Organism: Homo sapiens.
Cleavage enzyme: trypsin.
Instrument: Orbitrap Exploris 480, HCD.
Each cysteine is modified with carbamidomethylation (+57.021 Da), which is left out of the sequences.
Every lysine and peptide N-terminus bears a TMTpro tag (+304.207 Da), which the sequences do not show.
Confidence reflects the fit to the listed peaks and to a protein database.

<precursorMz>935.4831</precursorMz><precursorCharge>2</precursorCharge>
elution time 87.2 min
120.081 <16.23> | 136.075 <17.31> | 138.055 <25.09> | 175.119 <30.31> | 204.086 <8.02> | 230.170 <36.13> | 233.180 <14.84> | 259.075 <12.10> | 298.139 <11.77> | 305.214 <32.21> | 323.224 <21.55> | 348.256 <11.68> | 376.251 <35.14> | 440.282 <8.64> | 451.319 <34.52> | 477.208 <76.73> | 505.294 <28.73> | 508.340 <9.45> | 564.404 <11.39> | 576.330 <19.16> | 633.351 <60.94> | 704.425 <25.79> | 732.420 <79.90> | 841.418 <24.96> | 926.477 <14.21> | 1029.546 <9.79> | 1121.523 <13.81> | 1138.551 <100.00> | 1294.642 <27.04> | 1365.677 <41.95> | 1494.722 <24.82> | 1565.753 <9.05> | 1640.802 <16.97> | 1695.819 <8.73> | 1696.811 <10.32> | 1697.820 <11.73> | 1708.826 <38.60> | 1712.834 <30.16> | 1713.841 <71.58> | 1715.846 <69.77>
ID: AEAGVPAEFSIW[Dioxidation]TR
Chance of being right: 0.85
Other possibilities: anything else [0.15]
Modified residues: dioxidation on W12
Formula: C78[13C]7H129N19[15N]2O26
Matched intensity: 60%
Cleavages seen: 7 of 13
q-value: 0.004
Protein match: Filamin-A (FLNA, P21333)
Position in protein: 2251-2264
Species: Homo sapiens
Measured neutral mass: 1868.952 Da
Residues the ladder does not order: P6-E8, F9-T13
Interpreted peaks: 120.081 [imm F]; 175.119 [y1]; 298.139 [int PAE]; 305.214 [whole tag]; 348.256 [a1]; 376.251 [b1]; 477.208 [y3-NH3]; 505.294 [b2]; 576.330 [b3]; 633.351 [b4]; 704.425 [a5]; 732.420 [b5]; 841.418 [y6]; 926.477 [parent-H2O 2+]; 1029.546 [b8]; 1121.523 [y9-NH3]; 1138.551 [y9]; 1294.642 [y11]; 1365.677 [y12]; 1494.722 [y13]